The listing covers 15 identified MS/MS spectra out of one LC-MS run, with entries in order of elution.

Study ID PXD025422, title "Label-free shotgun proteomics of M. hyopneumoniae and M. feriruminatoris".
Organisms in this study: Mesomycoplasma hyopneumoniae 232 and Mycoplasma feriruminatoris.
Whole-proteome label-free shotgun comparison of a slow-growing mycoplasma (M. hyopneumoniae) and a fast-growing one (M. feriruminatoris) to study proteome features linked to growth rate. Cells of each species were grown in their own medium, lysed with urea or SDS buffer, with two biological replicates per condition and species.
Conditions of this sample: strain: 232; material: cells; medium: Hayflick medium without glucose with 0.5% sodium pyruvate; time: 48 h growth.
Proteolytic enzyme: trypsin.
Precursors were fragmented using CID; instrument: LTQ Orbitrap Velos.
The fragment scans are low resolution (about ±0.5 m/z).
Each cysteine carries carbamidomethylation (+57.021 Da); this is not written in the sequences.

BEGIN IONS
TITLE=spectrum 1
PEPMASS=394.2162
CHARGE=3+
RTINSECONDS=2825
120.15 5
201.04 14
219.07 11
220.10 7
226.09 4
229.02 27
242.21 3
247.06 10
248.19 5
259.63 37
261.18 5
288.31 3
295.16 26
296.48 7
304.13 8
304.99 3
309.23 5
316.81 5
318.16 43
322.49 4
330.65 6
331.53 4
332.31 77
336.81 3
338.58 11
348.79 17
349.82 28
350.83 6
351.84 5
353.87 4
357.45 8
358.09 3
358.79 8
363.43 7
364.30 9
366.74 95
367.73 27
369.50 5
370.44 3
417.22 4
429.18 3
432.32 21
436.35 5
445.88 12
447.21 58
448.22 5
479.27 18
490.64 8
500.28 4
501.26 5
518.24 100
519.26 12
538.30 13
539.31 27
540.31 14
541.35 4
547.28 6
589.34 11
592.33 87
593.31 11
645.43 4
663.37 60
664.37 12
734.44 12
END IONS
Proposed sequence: HILDLAAEGNK - 0.99
Identified fragments: 259.63 y5++ | 261.18 y2 | 295.16 y6++ | 318.16 y3 | 332.31 b6++ | 358.79 b7-H2O++ | 364.30 b3 | 429.18 y4-H2O | 432.32 b8++ | 447.21 y4 | 448.22 y4 M+1 | 479.27 b4 | 500.28 y5-H2O | 501.26 y5-NH3 | 518.24 y5 | 519.26 y5 M+1 | 589.34 y6 | 592.33 b5 | 593.31 b5 M+1 | 663.37 b6 | 664.37 b6 M+1 | 734.44 b7

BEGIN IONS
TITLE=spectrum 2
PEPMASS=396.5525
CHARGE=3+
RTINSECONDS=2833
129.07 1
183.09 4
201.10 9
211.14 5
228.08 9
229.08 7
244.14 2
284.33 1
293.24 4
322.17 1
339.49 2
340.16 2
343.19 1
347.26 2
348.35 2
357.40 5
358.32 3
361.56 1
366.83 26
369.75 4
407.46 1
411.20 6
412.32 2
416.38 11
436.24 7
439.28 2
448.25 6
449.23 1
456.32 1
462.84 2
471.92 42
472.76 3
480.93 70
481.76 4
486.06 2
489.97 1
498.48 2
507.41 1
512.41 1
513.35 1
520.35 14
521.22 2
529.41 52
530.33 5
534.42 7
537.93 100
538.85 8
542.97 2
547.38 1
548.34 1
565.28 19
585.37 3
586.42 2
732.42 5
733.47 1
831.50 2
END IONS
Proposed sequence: LNEVFHSTLK - 0.99
Identified fragments: 211.14 b2-NH3 | 228.08 b2 | 340.16 b3-NH3 | 366.83 y6++ | 416.38 y7++ | 439.28 b4-NH3 | 448.25 y4 | 449.23 y4 M+1 | 471.92 y8-H2O++ | 480.93 y8++ | 537.93 y9++ | 585.37 y5 | 732.42 y6 | 733.47 y6 M+1

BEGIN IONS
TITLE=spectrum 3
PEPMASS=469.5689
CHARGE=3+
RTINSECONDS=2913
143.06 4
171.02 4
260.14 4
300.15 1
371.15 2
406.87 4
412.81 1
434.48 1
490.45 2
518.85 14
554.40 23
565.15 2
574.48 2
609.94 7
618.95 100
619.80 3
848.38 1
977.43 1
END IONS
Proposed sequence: GIEAGGFEDRDIK - 0.90
Identified fragments: 143.06 a2 | 171.02 b2 | 260.14 y2 | 300.15 b3 | 371.15 b4 | 518.85 y9++ | 554.40 y10++ | 574.48 b11++ | 609.94 y11-H2O++ | 618.95 y11++

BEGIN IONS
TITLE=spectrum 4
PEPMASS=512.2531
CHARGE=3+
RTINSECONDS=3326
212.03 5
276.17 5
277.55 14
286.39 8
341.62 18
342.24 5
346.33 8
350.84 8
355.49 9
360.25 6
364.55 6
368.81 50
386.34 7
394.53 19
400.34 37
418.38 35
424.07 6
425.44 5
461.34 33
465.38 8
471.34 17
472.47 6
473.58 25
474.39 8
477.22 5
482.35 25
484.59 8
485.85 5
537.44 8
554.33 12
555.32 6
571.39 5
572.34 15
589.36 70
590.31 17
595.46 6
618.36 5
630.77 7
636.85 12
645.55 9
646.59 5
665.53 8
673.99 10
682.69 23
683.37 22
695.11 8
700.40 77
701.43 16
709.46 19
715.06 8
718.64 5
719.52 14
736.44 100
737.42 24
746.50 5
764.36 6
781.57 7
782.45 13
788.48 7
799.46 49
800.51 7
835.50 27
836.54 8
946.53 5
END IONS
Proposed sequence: VANDATQVFQDAQK - 0.99
Identified fragments: 346.33 y3 | 350.84 b7++ | 368.81 y6++ | 400.34 b8++ or b4 | 418.38 y7++ | 461.34 y4 | 471.34 b5 | 472.47 b5 M+1 | 482.35 y8++ | 554.33 b6-H2O | 571.39 y5-H2O | 572.34 b6 | 589.36 y5 | 590.31 y5 M+1 | 595.46 b11++ | 673.99 y12-H2O++ | 695.11 b13++ | 700.40 b7 | 701.43 b7 M+1 | 709.46 y13-H2O++ | 718.64 y13++ | 736.44 y6 | 737.42 y6 M+1 | 782.45 b8-NH3 | 799.46 b8 | 800.51 b8 M+1 | 835.50 y7 | 836.54 y7 M+1 | 946.53 b9

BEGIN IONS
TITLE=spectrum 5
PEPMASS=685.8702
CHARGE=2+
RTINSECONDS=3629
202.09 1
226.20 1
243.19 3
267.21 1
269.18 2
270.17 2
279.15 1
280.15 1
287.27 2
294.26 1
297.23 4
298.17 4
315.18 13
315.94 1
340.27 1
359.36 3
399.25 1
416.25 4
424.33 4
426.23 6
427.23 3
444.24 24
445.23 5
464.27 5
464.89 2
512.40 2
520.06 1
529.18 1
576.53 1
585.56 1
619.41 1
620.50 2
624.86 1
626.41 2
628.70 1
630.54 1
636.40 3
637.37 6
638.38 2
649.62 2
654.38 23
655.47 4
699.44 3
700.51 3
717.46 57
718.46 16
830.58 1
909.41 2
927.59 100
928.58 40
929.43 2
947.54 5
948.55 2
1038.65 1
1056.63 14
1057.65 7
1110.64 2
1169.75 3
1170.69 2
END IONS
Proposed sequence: NSLEPIPPVYNK - 0.99
Identified fragments: 243.19 y2-H2O | 297.23 b3-H2O | 315.18 b3 | 359.36 y6++ | 416.25 a4 | 424.33 y3 | 426.23 b4-H2O | 444.24 b4 | 445.23 b4 M+1 | 464.27 y8++ | 636.40 b6-H2O | 637.37 b6-NH3 | 638.38 b6-NH3 M+1 | 654.38 b6 | 655.47 b6 M+1 | 699.44 y6-H2O | 717.46 y6 | 718.46 y6 M+1 | 927.59 y8 | 928.58 y8 M+1 | 947.54 b9 | 948.55 b9 M+1 | 1056.63 y9 | 1057.65 y9 M+1 | 1110.64 b10 | 1169.75 y10 | 1170.69 y10 M+1

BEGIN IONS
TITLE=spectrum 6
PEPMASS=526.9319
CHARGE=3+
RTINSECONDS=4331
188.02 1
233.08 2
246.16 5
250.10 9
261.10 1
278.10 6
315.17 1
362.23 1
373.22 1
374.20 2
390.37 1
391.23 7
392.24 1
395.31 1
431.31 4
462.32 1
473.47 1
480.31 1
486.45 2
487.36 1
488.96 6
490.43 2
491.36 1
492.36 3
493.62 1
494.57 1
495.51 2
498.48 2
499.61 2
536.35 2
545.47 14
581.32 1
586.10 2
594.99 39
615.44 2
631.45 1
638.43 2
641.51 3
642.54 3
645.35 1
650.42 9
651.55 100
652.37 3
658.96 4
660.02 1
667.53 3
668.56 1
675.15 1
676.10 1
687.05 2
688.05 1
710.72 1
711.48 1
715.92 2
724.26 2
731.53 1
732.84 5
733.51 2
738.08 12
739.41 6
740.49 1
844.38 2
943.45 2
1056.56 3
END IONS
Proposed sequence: NYLVLDHSEFDVK - 0.99
Identified fragments: 246.16 y2 | 250.10 a2 | 278.10 b2 | 374.20 b3-NH3 | 391.23 b3 | 392.24 b3 M+1 | 431.31 y7++ | 545.47 y9++ | 594.99 y10++ | 651.55 y11++ | 667.53 b11++ | 732.84 y12++

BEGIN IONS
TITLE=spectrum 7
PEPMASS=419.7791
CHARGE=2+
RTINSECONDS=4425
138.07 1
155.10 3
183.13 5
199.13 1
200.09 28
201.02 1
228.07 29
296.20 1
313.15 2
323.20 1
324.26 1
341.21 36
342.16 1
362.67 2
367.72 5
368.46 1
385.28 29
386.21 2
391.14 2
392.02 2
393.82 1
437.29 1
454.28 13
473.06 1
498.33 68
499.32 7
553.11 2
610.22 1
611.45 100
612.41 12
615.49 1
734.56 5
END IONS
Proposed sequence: NLLLPIR - 0.99
Identified fragments: 200.09 a2 | 228.07 b2 | 313.15 a3 | 341.21 b3 | 385.28 y3 | 386.21 y3 M+1 | 454.28 b4 | 498.33 y4 | 499.32 y4 M+1 | 611.45 y5 | 612.41 y5 M+1

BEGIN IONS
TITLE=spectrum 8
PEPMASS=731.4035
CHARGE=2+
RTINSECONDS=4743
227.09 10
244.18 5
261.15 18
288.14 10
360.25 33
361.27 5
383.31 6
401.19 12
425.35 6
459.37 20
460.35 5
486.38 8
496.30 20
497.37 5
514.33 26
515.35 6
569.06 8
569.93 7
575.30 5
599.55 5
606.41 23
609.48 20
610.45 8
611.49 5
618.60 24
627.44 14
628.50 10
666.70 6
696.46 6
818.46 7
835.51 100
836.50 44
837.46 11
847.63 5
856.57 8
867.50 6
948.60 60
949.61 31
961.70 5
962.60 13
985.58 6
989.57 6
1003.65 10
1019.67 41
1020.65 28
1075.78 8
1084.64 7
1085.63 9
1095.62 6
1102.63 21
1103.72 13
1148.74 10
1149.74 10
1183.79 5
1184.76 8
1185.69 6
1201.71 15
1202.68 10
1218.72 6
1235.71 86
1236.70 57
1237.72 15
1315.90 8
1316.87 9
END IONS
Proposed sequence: IISEAINDFVVNK - 0.99
Identified fragments: 227.09 b2 | 244.18 y2-NH3 | 261.15 y2 | 360.25 y3 | 425.35 b4-H2O | 459.37 y4 | 460.35 y4 M+1 | 486.38 a5 | 496.30 b5-H2O | 497.37 b5-H2O M+1 | 514.33 b5 | 515.35 b5 M+1 | 606.41 y5 | 609.48 b6-H2O or y11-H2O++ | 618.60 y11++ | 627.44 b6 | 818.46 y7-NH3 | 835.51 y7 | 836.50 y7 M+1 | 856.57 b8 | 948.60 y8 | 949.61 y8 M+1 | 985.58 b9-H2O | 1003.65 b9 | 1019.67 y9 | 1020.65 y9 M+1 | 1084.64 b10-H2O | 1085.63 b10-NH3 | 1102.63 b10 | 1103.72 b10 M+1 | 1148.74 y10 | 1183.79 b11-H2O | 1184.76 b11-NH3 | 1185.69 b11-NH3 M+1 | 1201.71 b11 | 1202.68 b11 M+1 | 1218.72 y11-NH3 | 1235.71 y11 | 1236.70 y11 M+1 | 1315.90 b12

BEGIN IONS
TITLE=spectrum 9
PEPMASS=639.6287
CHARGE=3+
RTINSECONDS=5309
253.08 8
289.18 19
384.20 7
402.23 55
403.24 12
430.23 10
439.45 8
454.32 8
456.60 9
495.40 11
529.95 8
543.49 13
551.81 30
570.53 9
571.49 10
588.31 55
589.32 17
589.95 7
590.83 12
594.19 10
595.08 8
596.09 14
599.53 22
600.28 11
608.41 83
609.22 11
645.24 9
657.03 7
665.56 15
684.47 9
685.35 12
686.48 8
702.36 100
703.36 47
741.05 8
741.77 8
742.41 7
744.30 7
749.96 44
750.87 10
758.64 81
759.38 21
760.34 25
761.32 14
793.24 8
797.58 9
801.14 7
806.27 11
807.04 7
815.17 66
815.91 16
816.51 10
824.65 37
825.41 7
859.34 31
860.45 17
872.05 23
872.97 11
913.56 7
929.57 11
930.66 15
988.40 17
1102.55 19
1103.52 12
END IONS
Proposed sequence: DHMNFDVENLNWINR - 0.99
Identified fragments: 253.08 b2 | 289.18 y2 | 402.23 y3 | 403.24 y3 M+1 | 430.23 b7++ | 529.95 y8++ | 551.81 b9++ | 588.31 y4 | 589.32 y4 M+1 | 608.41 b10++ | 645.24 b5 | 665.56 b11++ | 685.35 y5-NH3 | 702.36 y5 | 703.36 y5 M+1 | 742.41 b6-H2O | 758.64 b12++ | 760.34 b6 | 761.32 b6 M+1 | 815.17 b13++ | 859.34 b7 | 860.45 b7 M+1 | 872.05 b14++ | 929.57 y7 | 988.40 b8 | 1102.55 b9 | 1103.52 b9 M+1

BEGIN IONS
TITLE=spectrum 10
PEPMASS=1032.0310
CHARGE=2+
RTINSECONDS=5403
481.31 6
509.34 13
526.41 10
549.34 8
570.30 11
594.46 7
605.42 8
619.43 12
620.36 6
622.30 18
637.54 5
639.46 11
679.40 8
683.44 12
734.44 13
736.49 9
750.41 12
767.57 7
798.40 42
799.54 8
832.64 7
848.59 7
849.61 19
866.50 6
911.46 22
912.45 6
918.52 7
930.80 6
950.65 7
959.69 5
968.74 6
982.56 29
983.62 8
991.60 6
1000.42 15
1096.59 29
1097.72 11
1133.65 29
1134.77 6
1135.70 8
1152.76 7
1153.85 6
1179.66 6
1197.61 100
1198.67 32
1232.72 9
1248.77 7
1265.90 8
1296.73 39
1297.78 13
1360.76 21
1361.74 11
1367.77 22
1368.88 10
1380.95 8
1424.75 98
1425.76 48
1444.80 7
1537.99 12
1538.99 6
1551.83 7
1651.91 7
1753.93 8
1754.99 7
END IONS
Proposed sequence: IALNNIGAVTNALDLM[Oxidation]M[Oxidation]EK - 0.99
Identified fragments: 509.34 b5-NH3 | 526.41 b5 | 570.30 y4 | 622.30 b6-NH3 | 639.46 b6 | 679.40 b7-NH3 | 683.44 y5 | 750.41 b8-NH3 | 767.57 b8 | 798.40 y6 | 799.54 y6 M+1 | 848.59 b9-H2O | 849.61 b9-NH3 | 866.50 b9 | 911.46 y7 | 912.45 y7 M+1 | 950.65 b10-NH3 | 982.56 y8 | 983.62 y8 M+1 | 1096.59 y9 | 1097.72 y9 M+1 | 1135.70 b12-NH3 | 1152.76 b12 | 1153.85 b12 M+1 | 1179.66 y10-H2O | 1197.61 y10 | 1198.67 y10 M+1 | 1248.77 b13-NH3 | 1265.90 b13 | 1296.73 y11 | 1297.78 y11 M+1 | 1367.77 y12 | 1368.88 y12 M+1 | 1380.95 b14 | 1424.75 y13 | 1425.76 y13 M+1 | 1537.99 y14 | 1538.99 y14 M+1 | 1651.91 y15

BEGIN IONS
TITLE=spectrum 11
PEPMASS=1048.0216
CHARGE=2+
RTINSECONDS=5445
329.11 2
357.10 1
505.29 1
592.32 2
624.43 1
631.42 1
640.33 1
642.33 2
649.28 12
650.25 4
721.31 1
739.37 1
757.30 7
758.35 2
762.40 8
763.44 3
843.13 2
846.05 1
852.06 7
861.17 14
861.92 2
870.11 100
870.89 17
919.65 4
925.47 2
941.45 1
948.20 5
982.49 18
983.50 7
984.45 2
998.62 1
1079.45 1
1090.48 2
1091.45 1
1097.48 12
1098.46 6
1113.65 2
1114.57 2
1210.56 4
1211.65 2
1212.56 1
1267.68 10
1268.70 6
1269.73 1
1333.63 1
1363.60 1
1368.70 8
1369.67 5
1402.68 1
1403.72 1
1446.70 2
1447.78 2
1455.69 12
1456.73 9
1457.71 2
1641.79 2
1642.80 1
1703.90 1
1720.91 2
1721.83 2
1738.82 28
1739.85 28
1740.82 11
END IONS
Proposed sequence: SIGVPWSTGLDGYIGSEQTK - 0.99
Identified fragments: 505.29 y4 | 592.32 y5 | 649.28 y6 | 650.25 y6 M+1 | 762.40 y7 | 763.44 y7 M+1 | 861.17 y16-H2O++ | 870.11 y16++ | 919.65 y17++ | 925.47 y8 | 948.20 y18++ | 982.49 y9 | 983.50 y9 M+1 | 1097.48 y10 | 1098.46 y10 M+1 | 1210.56 y11 | 1211.65 y11 M+1 | 1267.68 y12 | 1268.70 y12 M+1 | 1333.63 b13 | 1368.70 y13 | 1369.67 y13 M+1 | 1446.70 b14 | 1447.78 b14 M+1 | 1455.69 y14 | 1456.73 y14 M+1 | 1738.82 y16 | 1739.85 y16 M+1

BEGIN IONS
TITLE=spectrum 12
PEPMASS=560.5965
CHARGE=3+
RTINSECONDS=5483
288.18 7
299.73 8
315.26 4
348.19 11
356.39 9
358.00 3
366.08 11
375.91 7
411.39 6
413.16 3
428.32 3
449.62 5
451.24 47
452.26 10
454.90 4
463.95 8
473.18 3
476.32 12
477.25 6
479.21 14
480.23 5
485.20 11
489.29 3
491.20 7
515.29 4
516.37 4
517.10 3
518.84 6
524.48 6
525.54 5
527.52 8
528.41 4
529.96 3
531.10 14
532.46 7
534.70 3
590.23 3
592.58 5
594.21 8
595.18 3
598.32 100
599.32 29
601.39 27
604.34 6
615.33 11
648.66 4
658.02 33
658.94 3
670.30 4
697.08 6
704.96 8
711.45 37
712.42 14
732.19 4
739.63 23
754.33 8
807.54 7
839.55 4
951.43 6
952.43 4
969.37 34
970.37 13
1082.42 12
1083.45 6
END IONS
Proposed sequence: DSYLDCSQIFYIR - 0.99
Identified fragments: 288.18 y2 | 299.73 y4++ | 348.19 b3-H2O | 356.39 y5++ | 366.08 b3 | 451.24 y3 | 452.26 y3 M+1 | 463.95 y7++ | 476.32 b8-H2O++ | 479.21 b4 | 480.23 b4 M+1 | 485.20 b8++ | 594.21 b5 | 595.18 b5 M+1 | 598.32 y4 | 599.32 y4 M+1 | 601.39 y9++ | 615.33 b10++ | 658.02 y10++ | 711.45 y5 | 712.42 y5 M+1 | 739.63 y11++ | 754.33 b6 | 839.55 y6 | 969.37 b8 | 970.37 b8 M+1 | 1082.42 b9 | 1083.45 b9 M+1

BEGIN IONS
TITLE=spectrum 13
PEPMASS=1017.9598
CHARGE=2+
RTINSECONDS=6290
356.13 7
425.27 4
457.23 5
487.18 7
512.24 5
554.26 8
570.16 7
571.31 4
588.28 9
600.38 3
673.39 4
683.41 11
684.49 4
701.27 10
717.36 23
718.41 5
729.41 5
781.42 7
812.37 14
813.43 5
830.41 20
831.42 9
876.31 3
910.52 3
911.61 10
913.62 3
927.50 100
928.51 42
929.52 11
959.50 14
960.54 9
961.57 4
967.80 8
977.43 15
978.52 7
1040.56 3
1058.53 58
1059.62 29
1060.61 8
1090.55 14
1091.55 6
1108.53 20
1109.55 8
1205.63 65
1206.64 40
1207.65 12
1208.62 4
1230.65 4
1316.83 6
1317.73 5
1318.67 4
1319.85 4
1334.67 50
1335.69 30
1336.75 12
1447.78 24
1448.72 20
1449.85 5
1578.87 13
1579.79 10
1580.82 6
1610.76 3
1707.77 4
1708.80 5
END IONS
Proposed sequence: TPEEMLEFMPIYEYDK - 0.99
Identified fragments: 425.27 y3 | 457.23 b4 | 554.26 y4 | 570.16 b5-H2O | 588.28 b5 | 673.39 a6 | 683.41 b6-H2O | 684.49 b6-H2O M+1 | 701.27 b6 | 717.36 y5 | 718.41 y5 M+1 | 812.37 b7-H2O | 830.41 b7 or y6 | 910.52 y7-NH3 | 927.50 y7 | 928.51 y7 M+1 | 959.50 b8-H2O | 960.54 b8-H2O M+1 | 977.43 b8 | 978.52 b8 M+1 | 1040.56 y8-H2O | 1058.53 y8 | 1059.62 y8 M+1 | 1090.55 b9-H2O | 1091.55 b9-H2O M+1 | 1108.53 b9 | 1109.55 b9 M+1 | 1205.63 y9 | 1206.64 y9 M+1 | 1318.67 b11 | 1319.85 b11 M+1 | 1334.67 y10 | 1335.69 y10 M+1 | 1447.78 y11 | 1448.72 y11 M+1 | 1578.87 y12 | 1579.79 y12 M+1 | 1610.76 b13 | 1707.77 y13 | 1708.80 y13 M+1

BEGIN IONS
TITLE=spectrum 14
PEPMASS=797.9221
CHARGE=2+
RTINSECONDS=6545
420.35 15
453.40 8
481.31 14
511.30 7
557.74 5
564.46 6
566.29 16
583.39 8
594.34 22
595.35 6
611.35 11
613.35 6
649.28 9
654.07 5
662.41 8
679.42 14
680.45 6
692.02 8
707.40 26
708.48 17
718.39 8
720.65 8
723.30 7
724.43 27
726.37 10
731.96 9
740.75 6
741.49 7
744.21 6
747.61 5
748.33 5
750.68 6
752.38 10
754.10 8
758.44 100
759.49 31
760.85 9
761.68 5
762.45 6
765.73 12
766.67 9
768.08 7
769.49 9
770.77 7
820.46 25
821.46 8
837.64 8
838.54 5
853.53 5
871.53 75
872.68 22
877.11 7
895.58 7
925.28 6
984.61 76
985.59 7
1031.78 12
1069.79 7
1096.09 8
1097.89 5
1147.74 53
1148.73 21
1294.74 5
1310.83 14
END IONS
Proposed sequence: LGNYYILPYFGFK - 0.99
Identified fragments: 420.35 a4 | 481.31 y4-NH3 | 583.39 a5 | 594.34 b5-NH3 | 595.35 b5-NH3 M+1 | 611.35 b5 | 707.40 b6-NH3 | 724.43 b6 | 758.44 y6 | 759.49 y6 M+1 | 820.46 b7-NH3 | 821.46 b7-NH3 M+1 | 837.64 b7 | 838.54 b7 M+1 | 853.53 y7-H2O | 871.53 y7 | 872.68 y7 M+1 | 984.61 y8 | 985.59 y8 M+1 | 1147.74 y9 | 1148.73 y9 M+1 | 1310.83 y10

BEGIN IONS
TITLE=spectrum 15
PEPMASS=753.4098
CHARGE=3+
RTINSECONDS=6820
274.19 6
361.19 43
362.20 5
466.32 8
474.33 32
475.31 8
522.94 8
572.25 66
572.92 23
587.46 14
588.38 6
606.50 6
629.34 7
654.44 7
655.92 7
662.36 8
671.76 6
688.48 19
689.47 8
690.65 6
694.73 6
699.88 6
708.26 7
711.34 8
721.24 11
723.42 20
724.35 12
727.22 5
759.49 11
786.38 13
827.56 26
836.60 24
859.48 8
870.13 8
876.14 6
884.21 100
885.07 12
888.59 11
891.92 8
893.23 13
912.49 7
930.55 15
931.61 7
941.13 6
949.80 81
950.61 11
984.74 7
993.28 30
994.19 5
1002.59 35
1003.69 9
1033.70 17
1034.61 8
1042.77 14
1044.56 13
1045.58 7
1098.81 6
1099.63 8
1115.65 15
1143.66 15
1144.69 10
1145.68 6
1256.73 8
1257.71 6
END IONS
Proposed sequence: TPGFSGAQLANVINEATLLSVR - 0.99
Identified fragments: 274.19 y2 | 361.19 y3 | 362.20 y3 M+1 | 474.33 y4 | 475.31 y4 M+1 | 522.94 b11++ | 572.25 b12++ | 587.46 y5 | 588.38 y5 M+1 | 655.92 y12-H2O++ | 688.48 y6 | 689.47 y6 M+1 | 759.49 y7 | 786.38 b16++ | 827.56 b17-H2O++ | 836.60 b17++ | 859.48 b9 | 876.14 y17-H2O++ | 884.21 b18-H2O++ | 888.59 y8 | 893.23 b18++ | 912.49 b10-H2O | 930.55 b10 | 931.61 b10 M+1 | 949.80 b19++ | 993.28 b20++ | 1002.59 y9 | 1003.69 y9 M+1 | 1033.70 b21-H2O++ | 1042.77 b21++ | 1044.56 b11 | 1045.58 b11 M+1 | 1115.65 y10 | 1143.66 b12 | 1144.69 b12 M+1 | 1256.73 b13 | 1257.71 b13 M+1